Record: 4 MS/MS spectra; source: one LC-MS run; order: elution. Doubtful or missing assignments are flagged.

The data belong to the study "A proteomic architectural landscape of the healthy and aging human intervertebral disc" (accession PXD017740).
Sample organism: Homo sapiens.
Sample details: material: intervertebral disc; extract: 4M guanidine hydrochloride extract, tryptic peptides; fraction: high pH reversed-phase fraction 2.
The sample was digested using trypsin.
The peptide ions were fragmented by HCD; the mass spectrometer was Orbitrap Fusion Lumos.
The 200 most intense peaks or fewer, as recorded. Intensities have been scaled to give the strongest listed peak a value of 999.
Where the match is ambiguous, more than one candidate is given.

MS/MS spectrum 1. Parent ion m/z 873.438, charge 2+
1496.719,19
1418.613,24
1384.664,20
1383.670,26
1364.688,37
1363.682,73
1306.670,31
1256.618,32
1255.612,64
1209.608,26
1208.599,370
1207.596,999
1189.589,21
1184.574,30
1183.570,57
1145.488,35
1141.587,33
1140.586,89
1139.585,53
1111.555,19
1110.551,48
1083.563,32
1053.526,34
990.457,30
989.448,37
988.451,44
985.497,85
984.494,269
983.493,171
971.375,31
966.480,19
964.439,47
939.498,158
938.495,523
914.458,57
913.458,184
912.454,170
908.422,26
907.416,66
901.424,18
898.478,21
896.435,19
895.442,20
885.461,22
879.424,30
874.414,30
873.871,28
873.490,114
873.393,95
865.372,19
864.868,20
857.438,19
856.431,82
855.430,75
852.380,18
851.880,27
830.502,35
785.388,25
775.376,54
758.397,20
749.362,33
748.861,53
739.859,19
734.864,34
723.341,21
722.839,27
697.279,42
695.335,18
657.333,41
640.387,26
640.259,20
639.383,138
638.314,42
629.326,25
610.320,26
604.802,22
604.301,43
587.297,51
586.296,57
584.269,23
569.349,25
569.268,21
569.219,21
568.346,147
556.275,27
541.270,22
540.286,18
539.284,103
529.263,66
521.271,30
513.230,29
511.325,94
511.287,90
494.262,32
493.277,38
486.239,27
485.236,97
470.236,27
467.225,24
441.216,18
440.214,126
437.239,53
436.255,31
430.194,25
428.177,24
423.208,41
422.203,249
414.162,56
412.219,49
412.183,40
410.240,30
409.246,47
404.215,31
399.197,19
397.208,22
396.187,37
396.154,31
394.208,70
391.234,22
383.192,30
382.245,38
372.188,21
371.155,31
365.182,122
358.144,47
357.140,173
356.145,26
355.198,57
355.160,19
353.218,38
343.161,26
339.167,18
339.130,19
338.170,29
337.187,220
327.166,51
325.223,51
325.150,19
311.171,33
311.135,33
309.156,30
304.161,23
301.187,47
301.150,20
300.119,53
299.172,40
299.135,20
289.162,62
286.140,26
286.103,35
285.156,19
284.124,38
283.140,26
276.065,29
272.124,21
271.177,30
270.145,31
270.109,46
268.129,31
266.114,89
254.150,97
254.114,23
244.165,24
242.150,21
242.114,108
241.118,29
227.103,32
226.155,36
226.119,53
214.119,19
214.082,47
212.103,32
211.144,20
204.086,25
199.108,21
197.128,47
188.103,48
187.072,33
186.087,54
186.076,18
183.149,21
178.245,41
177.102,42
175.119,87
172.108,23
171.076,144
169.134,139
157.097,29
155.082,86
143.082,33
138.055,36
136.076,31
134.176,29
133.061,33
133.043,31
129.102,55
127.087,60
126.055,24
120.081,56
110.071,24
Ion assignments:
y1-H2O: 129.102
b2: 187.072
int(AGP): 226.119
y2-H2O: 226.155
y2: 244.165
int(GPV): 254.150
b3-H2O: 266.114
int(PGD): 270.109
b3: 284.124
int(GDP(ox)): 286.103
int(P(ox)GE): 300.119
y3: 301.187
int(GPVG): 311.171
int(PVGV): 353.218
int(EAGP): 355.160
a4: 355.198
b4-H2O: 365.182
int(P(ox)GEA): 371.155
b4: 383.192
a5: 412.219
b5-H2O: 422.203
b5-H2O M+1: 423.208
int(P(ox)GEAG): 428.177
b5: 440.214
b5 M+1: 441.216
a6: 511.287
y5: 511.325
b6-H2O: 521.271
b6: 539.284
b6 M+1: 540.286
y6: 568.346
int(PGDP(ox)GE): 569.219
y6 M+1: 569.349
y13 2+: 604.301
y13 2+ M+1: 604.802
y7: 639.383
y7 M+1: 640.387
y10: 938.495
y10 M+1: 939.498
y11: 1053.526
y12: 1110.551
y12 M+1: 1111.555
y13-H2O: 1189.589
y13: 1207.596
y13 M+1: 1208.599
y13 M+2: 1209.608
y14: 1306.670
y15: 1363.682
y15 M+1: 1364.688
First choice: EGPVGVPGDP(ox)GEAGPIGPK
Probability correct: 70%
Other candidates: none in contention

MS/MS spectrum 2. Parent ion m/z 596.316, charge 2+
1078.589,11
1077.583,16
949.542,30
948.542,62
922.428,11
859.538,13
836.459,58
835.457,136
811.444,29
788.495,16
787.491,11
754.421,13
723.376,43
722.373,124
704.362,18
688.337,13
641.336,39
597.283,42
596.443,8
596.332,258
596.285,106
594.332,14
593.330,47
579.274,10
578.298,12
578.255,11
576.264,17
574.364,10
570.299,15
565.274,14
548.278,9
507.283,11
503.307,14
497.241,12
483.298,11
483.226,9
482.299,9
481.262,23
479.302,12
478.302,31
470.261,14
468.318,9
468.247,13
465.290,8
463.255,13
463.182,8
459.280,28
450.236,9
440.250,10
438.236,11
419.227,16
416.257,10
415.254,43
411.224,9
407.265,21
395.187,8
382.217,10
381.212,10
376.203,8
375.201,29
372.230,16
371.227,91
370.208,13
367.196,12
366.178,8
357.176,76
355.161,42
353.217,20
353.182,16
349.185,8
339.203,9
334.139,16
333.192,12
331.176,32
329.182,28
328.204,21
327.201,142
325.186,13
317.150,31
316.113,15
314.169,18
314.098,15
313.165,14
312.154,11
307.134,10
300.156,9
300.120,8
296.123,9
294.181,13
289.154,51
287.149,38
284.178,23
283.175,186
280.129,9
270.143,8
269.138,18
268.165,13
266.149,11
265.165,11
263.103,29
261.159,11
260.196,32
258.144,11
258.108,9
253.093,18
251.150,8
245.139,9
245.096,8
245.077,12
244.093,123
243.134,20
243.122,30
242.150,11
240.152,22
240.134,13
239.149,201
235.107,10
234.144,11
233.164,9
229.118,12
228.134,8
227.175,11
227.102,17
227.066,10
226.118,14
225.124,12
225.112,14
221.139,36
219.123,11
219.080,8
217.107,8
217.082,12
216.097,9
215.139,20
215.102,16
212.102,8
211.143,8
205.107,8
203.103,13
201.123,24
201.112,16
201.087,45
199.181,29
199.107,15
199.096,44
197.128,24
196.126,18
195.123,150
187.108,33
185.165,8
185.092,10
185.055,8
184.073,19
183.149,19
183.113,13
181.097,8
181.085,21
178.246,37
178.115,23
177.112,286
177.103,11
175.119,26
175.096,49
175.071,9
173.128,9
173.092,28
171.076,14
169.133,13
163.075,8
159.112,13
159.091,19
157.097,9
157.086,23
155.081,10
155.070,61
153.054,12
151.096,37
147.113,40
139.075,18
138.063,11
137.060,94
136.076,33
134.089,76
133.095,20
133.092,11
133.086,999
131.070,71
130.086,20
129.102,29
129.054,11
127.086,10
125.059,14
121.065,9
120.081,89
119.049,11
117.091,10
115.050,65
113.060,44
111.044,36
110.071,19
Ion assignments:
immonium F: 120.081
a2: 216.097
b2-NH3: 227.066
b2: 244.093
b2 M+1: 245.096
a3: 329.182
b3: 357.176
b4: 470.261
y6-H2O: 704.362
y6: 722.373
y6 M+1: 723.376
y7: 835.457
y7 M+1: 836.459
y8: 948.542
y8 M+1: 949.542
y9: 1077.583
y9 M+1: 1078.589
First choice: NELLIQFLSD
Probability correct: 30%
Other candidates: none in contention

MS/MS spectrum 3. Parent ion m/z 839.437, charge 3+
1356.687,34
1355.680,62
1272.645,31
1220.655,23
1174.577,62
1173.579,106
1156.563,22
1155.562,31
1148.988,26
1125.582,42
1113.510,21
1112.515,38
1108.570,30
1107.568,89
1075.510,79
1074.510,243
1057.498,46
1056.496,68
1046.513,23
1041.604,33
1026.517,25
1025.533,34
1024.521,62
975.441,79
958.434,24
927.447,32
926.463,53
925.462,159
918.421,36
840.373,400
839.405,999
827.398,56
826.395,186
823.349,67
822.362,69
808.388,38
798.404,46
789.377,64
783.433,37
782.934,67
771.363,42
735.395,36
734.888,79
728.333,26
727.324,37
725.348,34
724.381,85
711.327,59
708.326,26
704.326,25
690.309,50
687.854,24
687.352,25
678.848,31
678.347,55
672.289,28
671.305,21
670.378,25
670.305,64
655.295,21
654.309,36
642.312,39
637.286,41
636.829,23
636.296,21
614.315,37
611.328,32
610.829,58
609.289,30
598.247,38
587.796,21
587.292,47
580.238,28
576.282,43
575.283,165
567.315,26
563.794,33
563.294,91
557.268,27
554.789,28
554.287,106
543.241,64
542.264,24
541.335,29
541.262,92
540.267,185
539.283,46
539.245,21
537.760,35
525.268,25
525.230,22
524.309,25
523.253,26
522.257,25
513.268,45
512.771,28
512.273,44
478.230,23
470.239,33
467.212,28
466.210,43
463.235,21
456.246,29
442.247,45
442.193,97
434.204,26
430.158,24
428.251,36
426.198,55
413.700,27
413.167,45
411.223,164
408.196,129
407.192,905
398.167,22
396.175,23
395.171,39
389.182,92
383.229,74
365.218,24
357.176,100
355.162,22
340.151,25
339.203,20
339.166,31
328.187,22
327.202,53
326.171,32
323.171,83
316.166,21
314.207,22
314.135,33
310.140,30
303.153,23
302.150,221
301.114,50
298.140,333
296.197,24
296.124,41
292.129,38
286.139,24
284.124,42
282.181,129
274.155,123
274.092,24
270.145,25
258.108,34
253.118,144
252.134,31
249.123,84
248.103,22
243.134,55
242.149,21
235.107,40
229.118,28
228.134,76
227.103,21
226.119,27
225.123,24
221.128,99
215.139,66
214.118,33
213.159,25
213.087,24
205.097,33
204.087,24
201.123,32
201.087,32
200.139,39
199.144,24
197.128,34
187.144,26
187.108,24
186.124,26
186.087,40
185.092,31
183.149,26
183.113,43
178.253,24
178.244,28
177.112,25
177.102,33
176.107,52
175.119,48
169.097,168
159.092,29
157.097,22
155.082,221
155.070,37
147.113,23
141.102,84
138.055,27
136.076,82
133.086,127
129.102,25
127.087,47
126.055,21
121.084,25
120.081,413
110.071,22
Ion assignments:
immonium F: 120.081
immonium F M+1: 121.084
a2: 221.128
int(APG): 226.119
y2-H2O: 235.107
b2: 249.123
y2: 253.118
int(TPS): 286.139
y3-H2O: 292.129
int(PSE-H2O): 296.124
int(VTL-H2O): 296.197
int(EPA): 298.140
int(PGF): 302.150
int(PGF) M+1: 303.153
y3: 310.140
int(PSE): 314.135
int(VTL): 314.207
int(PAPG): 323.171
int(LVN): 327.202
int(EQV-H2O): 339.166
int(EQV): 357.176
y4-H2O: 389.182
y4: 407.192
y4 M+1: 408.196
int(LEPA): 411.223
int(TLVN): 428.251
int(PSEQ): 442.193
int(VNLE): 456.246
int(PAPGF): 470.239
y5: 478.230
int(PSEQV): 541.262
int(PSEQV) M+1: 542.264
y6-H2O: 557.268
y6: 575.283
y6 M+1: 576.282
int(PSEQVE): 670.305
int(PSEQVE) M+1: 671.305
b6: 690.309
y7: 704.326
y21 3+: 724.381
b7-H2O: 771.363
b7: 789.377
b8: 918.421
b9: 975.441
a10: 1046.513
b10-H2O: 1056.496
b10-H2O M+1: 1057.498
b10: 1074.510
b10 M+1: 1075.510
b11-H2O: 1155.562
b11-H2O M+1: 1156.563
b11: 1173.579
b11 M+1: 1174.577
b12: 1272.645
b13-H2O: 1355.680
b13-H2O M+1: 1356.687
First choice: FTPSEQVEGVVVTLVNLEPAPGFS
Probability correct: 90%
Other candidates: none in contention

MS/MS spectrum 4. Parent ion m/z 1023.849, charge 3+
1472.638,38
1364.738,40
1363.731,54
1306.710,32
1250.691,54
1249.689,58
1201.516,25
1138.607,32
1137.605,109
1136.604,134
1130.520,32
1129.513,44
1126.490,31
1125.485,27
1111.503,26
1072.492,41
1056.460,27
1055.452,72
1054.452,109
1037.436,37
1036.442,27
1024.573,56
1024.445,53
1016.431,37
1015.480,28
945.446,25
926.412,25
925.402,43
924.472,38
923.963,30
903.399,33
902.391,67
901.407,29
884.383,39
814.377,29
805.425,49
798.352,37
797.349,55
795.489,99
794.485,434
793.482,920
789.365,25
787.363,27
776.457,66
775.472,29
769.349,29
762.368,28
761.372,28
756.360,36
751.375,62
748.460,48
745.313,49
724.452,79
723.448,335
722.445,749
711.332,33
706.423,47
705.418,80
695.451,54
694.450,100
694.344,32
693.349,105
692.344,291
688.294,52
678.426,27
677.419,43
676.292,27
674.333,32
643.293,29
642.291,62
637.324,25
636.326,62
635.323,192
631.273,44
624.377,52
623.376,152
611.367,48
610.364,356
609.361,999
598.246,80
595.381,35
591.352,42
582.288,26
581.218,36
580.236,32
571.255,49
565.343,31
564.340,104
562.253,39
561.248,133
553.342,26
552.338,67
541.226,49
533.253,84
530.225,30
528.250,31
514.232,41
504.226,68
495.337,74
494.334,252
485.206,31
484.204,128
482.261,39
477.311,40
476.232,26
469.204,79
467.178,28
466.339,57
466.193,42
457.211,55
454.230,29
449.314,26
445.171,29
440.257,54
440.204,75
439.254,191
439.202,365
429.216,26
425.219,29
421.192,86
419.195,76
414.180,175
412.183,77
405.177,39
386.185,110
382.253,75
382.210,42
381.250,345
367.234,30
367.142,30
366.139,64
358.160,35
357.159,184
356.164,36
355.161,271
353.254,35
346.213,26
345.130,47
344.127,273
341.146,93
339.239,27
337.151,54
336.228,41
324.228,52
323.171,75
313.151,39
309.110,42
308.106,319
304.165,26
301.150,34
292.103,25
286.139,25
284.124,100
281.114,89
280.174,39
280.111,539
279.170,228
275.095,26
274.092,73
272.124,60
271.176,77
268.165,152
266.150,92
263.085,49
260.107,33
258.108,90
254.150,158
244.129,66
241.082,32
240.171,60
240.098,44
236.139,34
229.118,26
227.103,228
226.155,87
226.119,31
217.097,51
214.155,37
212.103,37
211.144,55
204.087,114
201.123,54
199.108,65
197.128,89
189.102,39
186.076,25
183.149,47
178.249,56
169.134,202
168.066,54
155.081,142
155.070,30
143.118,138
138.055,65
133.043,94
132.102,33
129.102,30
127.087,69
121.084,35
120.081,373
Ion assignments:
immonium F: 120.081
immonium F M+1: 121.084
int(GP-CO): 127.087
y1: 132.102
immonium C(cam): 133.043
a1: 143.118
int(GP): 155.081
int(PV-CO): 169.134
int(PI-CO): 183.149
int(PV): 197.128
int(PE-CO): 199.108
int(ID-CO): 201.123
int(PI): 211.144
int(GGP): 212.103
int(PE): 227.103
int(ID): 229.118
int(EQ-H2O): 240.098
a2: 240.171
int(GPV): 254.150
int(EQ): 258.108
int(VC(cam)): 260.107
b2: 268.165
int(GVD): 272.124
y2: 279.170
int(C(cam)F-CO): 280.111
y2 M+1: 280.174
int(C(cam)F-CO) M+1: 281.114
int(GPE): 284.124
int(DIG): 286.139
int(FGV): 304.165
int(C(cam)F): 308.106
int(C(cam)F) M+1: 309.110
int(PII): 324.228
int(PEQ-H2O): 337.151
int(GGPE): 341.146
int(PMD): 344.127
int(PMD) M+1: 345.130
a3: 353.254
int(PEQ): 355.161
int(PEQ) M+1: 356.164
int(PVC(cam)): 357.159
int(PVC(cam)) M+1: 358.160
int(IGPV): 367.234
b3: 381.250
b3 M+1: 382.253
int(QEF): 405.177
int(GPEQ): 412.183
int(GPVC(cam)): 414.180
int(FGVD): 419.195
y3-H2O: 421.192
y3: 439.202
int(PIID): 439.254
y3 M+1: 440.204
int(PIID) M+1: 440.257
int(PMDI): 457.211
a4: 466.339
int(PEQE): 484.204
int(PEQE) M+1: 485.206
b4: 494.334
b4 M+1: 495.337
int(PVC(cam)F): 504.226
int(PMDIG): 514.232
int(PIIDI): 552.338
int(PIIDI) M+1: 553.342
int(PMDIGG): 571.255
b5-H2O: 591.352
b5: 609.361
b5 M+1: 610.364
b5 M+2: 611.367
int(PIIDIA): 623.376
int(PIIDIA) M+1: 624.377
int(PEQEF): 631.273
y5: 635.323
y5 M+1: 636.326
y5 M+2: 637.324
int(PEQEFG): 688.294
y6: 692.344
y6 M+1: 693.349
a6: 694.450
a6 M+1: 695.451
b6: 722.445
b6 M+1: 723.448
b6 M+2: 724.452
b7-H2O: 775.472
b7: 793.482
b7 M+1: 794.485
b7 M+2: 795.489
y7: 805.425
b10: 1136.604
b10 M+1: 1137.605
b10 M+2: 1138.607
b11: 1249.689
b11 M+1: 1250.691
b12: 1306.710
b13: 1363.731
b13 M+1: 1364.738
First choice: (cam)-LPIIDIAPMDIGGPEQEFGVDIGPVC(cam)FL
Probability correct: 75%
Other candidates: none in contention